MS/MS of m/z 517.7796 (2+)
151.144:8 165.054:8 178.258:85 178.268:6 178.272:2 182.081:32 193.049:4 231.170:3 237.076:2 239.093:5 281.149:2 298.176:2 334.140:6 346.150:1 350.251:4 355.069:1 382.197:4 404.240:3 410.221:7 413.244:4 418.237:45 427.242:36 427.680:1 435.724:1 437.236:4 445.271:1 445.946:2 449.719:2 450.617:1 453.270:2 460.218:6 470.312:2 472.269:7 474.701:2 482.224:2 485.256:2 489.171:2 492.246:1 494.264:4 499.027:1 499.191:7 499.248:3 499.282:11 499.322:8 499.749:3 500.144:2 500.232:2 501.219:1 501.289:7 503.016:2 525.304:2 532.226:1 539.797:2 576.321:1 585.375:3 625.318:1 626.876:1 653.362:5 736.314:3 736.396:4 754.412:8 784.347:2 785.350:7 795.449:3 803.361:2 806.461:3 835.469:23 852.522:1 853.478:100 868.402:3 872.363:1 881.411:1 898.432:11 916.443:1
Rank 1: NPITVQTVY (0.99)
Modifications: none
Chemical formula: C47H75N11O15
Theoretical neutral mass: 1033.5444 Da
Matched intensity: 33%
Bond coverage: 4 of 8
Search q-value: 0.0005
Source protein: Lipopolysaccharide-induced tumor necrosis factor-alpha factor (LITAF, Q99732)
Residues: 72-80
Protein's organism: Homo sapiens
Fragment ions: [(853.478, "b8"), (182.081, "y1"), (835.469, "b8-H2O"), (754.412, "b7"), (653.362, "b6"), (382.197, "y3"), (736.396, "b7-H2O"), (281.149, "y2"), (525.304, "b5"), (492.246, "y4-H2O")]

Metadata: The sample under study is from Homo sapiens. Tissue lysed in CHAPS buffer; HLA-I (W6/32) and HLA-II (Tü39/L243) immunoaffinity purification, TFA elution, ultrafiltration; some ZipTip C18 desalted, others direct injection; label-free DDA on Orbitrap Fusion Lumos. Conditions of this sample: material: brain tumor tissue; clinical group: medulloblastoma; extract: HLA class I immunoprecipitation (W6/32). Protease digestion: not performed. Note that the data were acquired on Orbitrap Fusion Lumos with CID fragmentation.